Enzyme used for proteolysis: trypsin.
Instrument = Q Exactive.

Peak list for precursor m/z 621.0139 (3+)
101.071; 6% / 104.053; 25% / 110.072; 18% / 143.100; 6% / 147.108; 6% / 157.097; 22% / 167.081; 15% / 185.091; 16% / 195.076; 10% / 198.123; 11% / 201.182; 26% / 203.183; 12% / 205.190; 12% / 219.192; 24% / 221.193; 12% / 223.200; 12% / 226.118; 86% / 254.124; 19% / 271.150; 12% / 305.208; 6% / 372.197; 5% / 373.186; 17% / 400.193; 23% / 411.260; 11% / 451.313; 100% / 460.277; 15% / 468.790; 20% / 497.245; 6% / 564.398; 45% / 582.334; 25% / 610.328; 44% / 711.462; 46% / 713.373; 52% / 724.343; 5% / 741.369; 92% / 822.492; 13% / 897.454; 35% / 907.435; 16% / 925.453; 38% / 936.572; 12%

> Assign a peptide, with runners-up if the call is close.
NREPLMPSPQFIK[iTRAQ8plex] (prob. 99%)

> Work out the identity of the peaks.
451.313: y1
564.398: y2
711.462: y3
936.572: y5
468.790: y5^2+
271.150: b2
400.193: b3
497.245: b4
610.328: b5
741.369: b6
925.453: b8
822.492: y4-NH3
460.277: y5-NH3^2+
254.124: b2-NH3
724.343: b6-NH3
907.435: b8-H2O
372.197: a3
582.334: a5
713.373: a6
897.454: a8
157.097: internal PS-CO
167.081: internal PS-H2O
185.091: internal PS
198.123: internal PQ-CO
226.118: internal PQ
373.186: internal PQF
101.071: imm(Q)
104.053: imm(M)
305.208: intact tag

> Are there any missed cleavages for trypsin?
1 left uncut: after R2.

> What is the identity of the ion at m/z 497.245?
Identity of m/z 497.245: b4 - the first 4 residues (NREP), charge 1+.